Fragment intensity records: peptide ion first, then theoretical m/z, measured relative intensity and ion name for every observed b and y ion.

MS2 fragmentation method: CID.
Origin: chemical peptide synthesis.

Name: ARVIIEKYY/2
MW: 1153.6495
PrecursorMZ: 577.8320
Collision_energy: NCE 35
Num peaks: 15
182.081 4 y1
228.146 1 b2
327.214 1 b3
345.145 30 y2
405.763 1 b7 2+
440.298 9 b4
473.239 30 y3
487.295 100 b8 2+
553.382 16 b5
602.282 3 y4
682.425 22 b6
715.366 2 y5
810.520 69 b7
927.519 1 y7
973.583 12 b8

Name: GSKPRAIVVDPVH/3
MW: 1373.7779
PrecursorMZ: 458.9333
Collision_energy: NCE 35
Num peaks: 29
156.077 51 y1
185.608 2 b4 2+
255.145 13 y2
263.658 3 b5 2+
273.156 2 b3
283.650 7 y5 2+
299.177 2 b6 2+
333.184 10 y6 2+
352.198 72 y3
355.719 7 b7 2+
370.208 2 b4
389.727 3 y7 2+
405.253 34 b8 2+
425.245 4 y8 2+
467.225 8 y4
503.296 34 y9 2+
512.301 91 b10 2+
526.310 2 b5
551.822 94 y10 2+
560.827 21 b11 2+
566.293 23 y5
610.362 100 b12 2+
615.870 11 y11 2+
665.362 12 y6
710.431 9 b7
809.499 8 b8
908.568 5 b9
1005.584 3 y9
1023.595 5 b10

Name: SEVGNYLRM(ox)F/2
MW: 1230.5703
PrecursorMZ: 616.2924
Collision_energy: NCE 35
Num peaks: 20
217.082 16 b2
313.122 14 y2
316.150 10 b3
373.172 4 b4
430.210 3 y6 2+
460.235 3 b8 2+
469.223 53 y3
487.215 6 b5
508.255 100 y8 2+
533.753 33 b9 2+
572.776 1 y9 2+
582.307 49 y4
650.278 11 b6
745.370 28 y5
763.362 6 b7
859.413 14 y6
916.435 62 y7
919.463 28 b8
1015.503 24 y8
1066.499 3 b9

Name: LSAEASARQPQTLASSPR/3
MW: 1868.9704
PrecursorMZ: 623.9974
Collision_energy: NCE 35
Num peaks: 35
201.123 7 b2
259.140 2 y5 2+
272.172 7 y2
315.682 2 y6 2+
359.204 12 y3
366.206 2 y7 2+
393.709 3 b8 2+
401.203 12 b4
430.235 2 y8 2+
446.236 24 y4
457.738 13 b9 2+
472.240 15 b5
478.762 44 y9 2+
506.265 4 b10 2+
517.273 54 y5
542.791 15 y10 2+
559.272 19 b6
570.294 38 b11 2+
630.357 17 y6
656.360 47 y12 2+
677.360 38 b13 2+
699.876 100 y13 2+
712.878 28 b14 2+
731.405 30 y7
735.395 87 y14 2+
756.394 14 b15 2+
786.410 13 b8
799.916 32 y15 2+
835.434 69 y16 2+
848.437 6 b17 2+
859.463 3 y8
878.950 19 y17 2+
914.469 29 b9
956.516 13 y9
1084.575 2 y10

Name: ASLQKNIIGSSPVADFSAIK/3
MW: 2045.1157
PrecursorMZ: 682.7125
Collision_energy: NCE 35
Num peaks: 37
260.197 2 y2
331.234 2 y3
378.224 2 b7 2+
400.219 3 b4
418.266 3 y4
434.766 8 b8 2+
463.277 4 b9 2+
474.263 76 y9 2+
506.793 4 b10 2+
517.779 14 y10 2+
528.314 5 b5
550.309 29 b11 2+
561.295 3 y11 2+
565.334 6 y5
589.806 10 y12 2+
598.835 2 b12 2+
642.357 2 b6
646.348 5 y13 2+
648.370 5 b13 2+
741.402 3 b15 2+
751.398 15 y7
755.441 10 b7
759.912 1 y15 2+
814.936 3 b16 2+
850.467 7 y8
858.452 3 b17 2+
868.525 16 b8
893.970 3 b18 2+
925.547 6 b9
947.520 100 y9
950.512 19 b19 2+
988.047 2 y19 2+
1012.579 4 b10
1034.552 5 y10
1099.611 20 b11
1121.584 3 y11
1178.605 12 y12

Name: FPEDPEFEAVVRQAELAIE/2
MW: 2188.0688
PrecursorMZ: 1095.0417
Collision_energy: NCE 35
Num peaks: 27
374.171 6 b3
489.198 33 b4
574.308 5 y5
599.843 2 y11 2+
645.345 2 y6
715.293 10 b6
772.873 5 b13 2+
773.404 2 y7
802.420 12 y14 2+
850.946 13 y15 2+
862.362 8 b7
929.505 56 y8
972.981 3 y17 2+
991.404 16 b8
1021.507 14 y18 2+
1028.573 100 y9
1062.442 11 b9
1127.642 44 y10
1161.510 19 b10
1198.679 58 y11
1260.578 14 b11
1327.722 42 y12
1474.790 26 y13
1603.833 5 y14
1700.885 83 y15
1815.912 9 y16
1944.955 4 y17

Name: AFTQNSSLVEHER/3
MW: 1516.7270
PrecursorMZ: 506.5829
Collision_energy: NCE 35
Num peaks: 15
219.113 12 b2
221.114 3 y3 2+
304.162 3 y2
320.160 3 b3
335.169 7 y5 2+
391.711 3 y6 2+
435.227 3 y7 2+
441.220 7 y3
478.743 10 y8 2+
535.765 35 y9 2+
570.263 13 y4
599.794 28 y10 2+
650.318 100 y11 2+
669.331 9 y5
723.852 3 y12 2+

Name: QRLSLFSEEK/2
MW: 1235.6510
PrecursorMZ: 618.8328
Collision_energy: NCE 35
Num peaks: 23
276.155 27 y2
285.167 5 b2
373.221 1 b6 2+
376.695 1 y6 2+
398.251 3 b3
405.198 4 y3
416.737 1 b7 2+
476.753 1 y8 2+
481.259 2 b8 2+
485.283 5 b4
492.230 23 y4
545.780 12 b9 2+
554.803 2 y9 2+
598.367 16 b5
639.298 13 y5
745.436 36 b6
752.383 5 y6
832.468 16 b7
839.415 9 y7
952.499 15 y8
961.510 100 b8
1090.553 54 b9
1108.600 7 y9

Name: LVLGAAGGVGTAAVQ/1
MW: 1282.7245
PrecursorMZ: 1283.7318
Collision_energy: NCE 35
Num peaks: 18
525.340 1 b6
546.288 2 y6
582.361 2 b7
639.382 8 b8
645.357 2 y7
702.378 7 y8
738.451 34 b9
759.400 10 y9
795.472 7 b10
830.437 7 y10
896.520 16 b11
901.474 3 y11
958.495 12 y12
967.557 33 b12
1038.594 60 b13
1071.579 23 y13
1137.663 100 b14
1170.648 1 y14

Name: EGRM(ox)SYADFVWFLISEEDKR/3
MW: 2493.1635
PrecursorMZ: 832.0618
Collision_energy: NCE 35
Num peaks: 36
303.214 11 y2
418.241 1 y3
438.725 1 y7 2+
495.267 2 y8 2+
537.221 2 b9 2+
547.283 3 y4
568.801 4 y9 2+
577.240 2 b5
586.756 2 b10 2+
661.841 4 y10 2+
676.326 7 y5
679.795 5 b11 2+
711.375 2 y11 2+
740.303 1 b6
753.330 6 b12 2+
763.358 25 y6
784.909 4 y12 2+
809.872 3 b13 2+
811.340 100 b7
866.414 2 b14 2+
876.442 21 y7
909.930 1 b15 2+
926.367 5 b8
959.473 2 y15 2+
989.526 15 y8
1002.989 2 y16 2+
1073.436 5 b9
1076.506 2 y17 2+
1096.486 5 b18 2+
1136.595 11 y9
1154.557 4 y18 2+
1172.504 15 b10
1322.674 7 y10
1358.583 4 b11
1505.652 2 b12
1618.736 1 b13